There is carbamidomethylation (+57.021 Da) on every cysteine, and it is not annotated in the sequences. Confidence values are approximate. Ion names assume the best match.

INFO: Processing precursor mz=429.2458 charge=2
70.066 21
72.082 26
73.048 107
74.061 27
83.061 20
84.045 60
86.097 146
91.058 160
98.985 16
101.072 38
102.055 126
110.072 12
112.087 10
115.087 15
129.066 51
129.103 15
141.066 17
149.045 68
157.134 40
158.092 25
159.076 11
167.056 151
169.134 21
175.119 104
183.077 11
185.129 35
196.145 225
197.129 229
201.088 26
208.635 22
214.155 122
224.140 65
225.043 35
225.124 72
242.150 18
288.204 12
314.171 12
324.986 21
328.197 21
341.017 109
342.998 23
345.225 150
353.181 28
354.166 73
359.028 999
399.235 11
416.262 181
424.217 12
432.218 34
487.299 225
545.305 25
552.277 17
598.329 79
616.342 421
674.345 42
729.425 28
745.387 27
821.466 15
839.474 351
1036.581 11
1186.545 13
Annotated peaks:
m/z 175.119: y1
m/z 288.204: y2
m/z 345.225: y3
m/z 416.262: y4
m/z 208.635: y4++
m/z 487.299: y5
m/z 616.342: y6
m/z 729.425: y7
m/z 242.150: b2
m/z 158.092: y1-NH3
m/z 328.197: y3-NH3
m/z 399.235: y4-NH3
m/z 598.329: y6-H2O
m/z 224.140: b2-H2O
m/z 225.124: b2-NH3
m/z 353.181: b3-H2O
m/z 354.166: b3-NH3
m/z 424.217: b4-H2O
m/z 552.277: b6-H2O
m/z 101.072: a1
m/z 214.155: a2
m/z 314.171: internal-IEA
m/z 84.045: Imm-E-H2O
m/z 86.097: Imm-L/I
m/z 102.055: Imm-E
m/z 112.087: Imm-R-NH3
Proposed peptides:
- QIEAAGLR (confidence 99%)
Modified residues: none
Chemical formula: C36H64N12O12
Matched intensity: 41%
Bonds covered: 7 of 7
From protein: CTP synthase (pyrG, A0AB37VL53)
Observed mass: 856.477 Da

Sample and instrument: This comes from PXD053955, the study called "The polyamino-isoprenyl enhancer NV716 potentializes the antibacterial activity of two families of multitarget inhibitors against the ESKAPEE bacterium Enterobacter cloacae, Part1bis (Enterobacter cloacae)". The sample originates from Enterobacter cloacae. The sample: strain: ATCC 23355; material: cell lysate; extract: streptavidin enrichment of click-labelled proteins. The digesting enzyme was trypsin. Acquisition was done on Q Exactive Plus. Fragment m/z values are singly charged equivalents where a charge could be assigned, and as recorded otherwise.